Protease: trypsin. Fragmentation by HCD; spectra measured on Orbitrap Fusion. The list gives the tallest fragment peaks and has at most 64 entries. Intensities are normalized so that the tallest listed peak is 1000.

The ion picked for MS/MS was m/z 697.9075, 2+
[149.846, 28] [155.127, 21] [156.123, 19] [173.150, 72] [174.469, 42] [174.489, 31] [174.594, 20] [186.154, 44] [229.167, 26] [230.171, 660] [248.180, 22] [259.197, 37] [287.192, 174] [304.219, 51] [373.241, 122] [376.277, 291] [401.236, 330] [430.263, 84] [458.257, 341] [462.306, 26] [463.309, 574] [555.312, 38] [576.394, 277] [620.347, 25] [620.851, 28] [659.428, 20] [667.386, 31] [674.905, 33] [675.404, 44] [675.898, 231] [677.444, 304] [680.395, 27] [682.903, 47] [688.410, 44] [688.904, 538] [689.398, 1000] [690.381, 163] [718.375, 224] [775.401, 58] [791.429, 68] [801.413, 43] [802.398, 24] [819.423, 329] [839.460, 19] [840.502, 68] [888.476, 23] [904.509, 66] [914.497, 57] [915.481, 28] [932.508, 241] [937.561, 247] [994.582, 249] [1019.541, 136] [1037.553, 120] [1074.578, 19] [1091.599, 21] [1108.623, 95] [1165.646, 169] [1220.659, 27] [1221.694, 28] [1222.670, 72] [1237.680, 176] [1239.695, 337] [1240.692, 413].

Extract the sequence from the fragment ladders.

A neutral mass of 1393.800 Da follows from the precursor at m/z 697.9075 with charge 2+.

y-ion series, C-terminus onward, starting at 19.018 (water plus a proton):
y1 376.277: +357.259 = K(+229.16)
y2 463.309: +87.032 = S
y3 576.394: +113.085 = L/I
y4 677.444: +101.050 = T
y5 840.502: +163.058 = Y
y6 937.561: +97.059 = P
y7 994.582: +57.021 = G
y8 1108.623: +114.041 = N
End of the y ladder to MH+: 286.18 = G with the terminal +229.16

The b ions, taken from the N-terminus, build up from a proton (1.007):
b1 287.192: +286.185 = G with the terminal +229.16
b2 401.236: +114.044 = N
b3 458.257: +57.021 = G
b4 555.312: +97.055 = P
b5 718.375: +163.063 = Y
b6 819.423: +101.048 = T
b7 932.508: +113.085 = L/I
b8 1019.541: +87.033 = S
From the last b ion up to MH+ less water: 357.26 = K(+229.16)

The peptide that matches is (tmt)-GNGPYTISK(tmt), with a calculated mass of 1393.797 Da. Telling L from I takes more than these masses.

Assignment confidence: 99%
Matched peaks: 230.17: cleaved tag, 259.20: a_1, 287.19: b_1, 373.24: a_2, 376.28: y_1, 401.24: b_2, 430.26: a_3, 458.26: b_3, 463.31: y_2, 555.31: b_4, 576.39: y_3, 659.43: y_4-H2O, 677.44: y_4, 688.90: precursor-H2O 2+, 689.40: precursor-NH3 2+, 690.38: a_5, 718.38: b_5, 791.43: a_6, 801.41: b_6-H2O, 802.40: b_6-NH3, 819.42: b_6, 840.50: y_5, 904.51: a_7, 914.50: b_7-H2O, 915.48: b_7-NH3, 932.51: b_7, 937.56: y_6, 994.58: y_7, 1019.54: b_8, 1091.60: y_8-NH3, 1108.62: y_8